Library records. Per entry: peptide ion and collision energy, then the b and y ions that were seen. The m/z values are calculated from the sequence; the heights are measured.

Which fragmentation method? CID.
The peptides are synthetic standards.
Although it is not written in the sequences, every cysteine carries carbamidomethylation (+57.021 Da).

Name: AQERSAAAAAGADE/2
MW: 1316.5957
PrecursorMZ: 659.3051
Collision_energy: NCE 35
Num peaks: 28
263.087 27 y2+
334.124 3 y3+
391.146 27 y4+
393.199 1 b8++
428.717 7 b9++
462.183 58 y5+
464.236 14 b10++
485.247 6 b4+
492.746 44 b11++
528.265 48 b12++
533.220 53 y6+
559.757 1 y12++
572.279 5 b5+
585.779 55 b13++
604.257 27 y7+
623.787 2 y13++
643.316 16 b6+
675.294 11 y8+
714.353 34 b7+
746.332 3 y9+
785.390 68 b8+
833.364 4 y10+
856.427 100 b9+
927.464 85 b10+
984.486 16 b11+
1055.523 37 b12+
1118.507 4 y12+
1170.550 1 b13+

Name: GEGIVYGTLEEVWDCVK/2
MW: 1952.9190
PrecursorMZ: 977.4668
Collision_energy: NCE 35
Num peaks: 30
357.177 12 b4+
406.212 8 y3+
456.245 17 b5+
521.239 33 y4+
619.309 17 b6+
668.316 12 y11++
676.330 4 b7+
707.318 88 y5+
749.848 8 y12++
777.378 12 b8+
799.382 12 y13++
806.387 33 y6+
855.924 8 y14++
884.435 8 y15++
890.462 21 b9+
935.429 50 y7+
948.956 38 y16++
1019.504 12 b10+
1064.472 58 y8+
1148.547 12 b11+
1177.556 29 y9+
1247.615 29 b12+
1278.604 17 y10+
1335.625 100 y11+
1433.695 21 b13+
1498.688 75 y12+
1548.722 8 b14+
1597.757 33 y13+
1710.841 4 y14+
1807.821 8 b16+

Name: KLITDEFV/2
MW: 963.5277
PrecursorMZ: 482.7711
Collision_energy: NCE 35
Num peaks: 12
242.186 7 b2+
265.155 16 y2+
355.270 29 b3+
394.197 3 y3+
424.232 13 b7++
456.318 10 b4+
509.224 5 y4+
571.345 7 b5+
610.272 27 y5+
700.388 35 b6+
723.356 8 y6+
847.456 100 b7+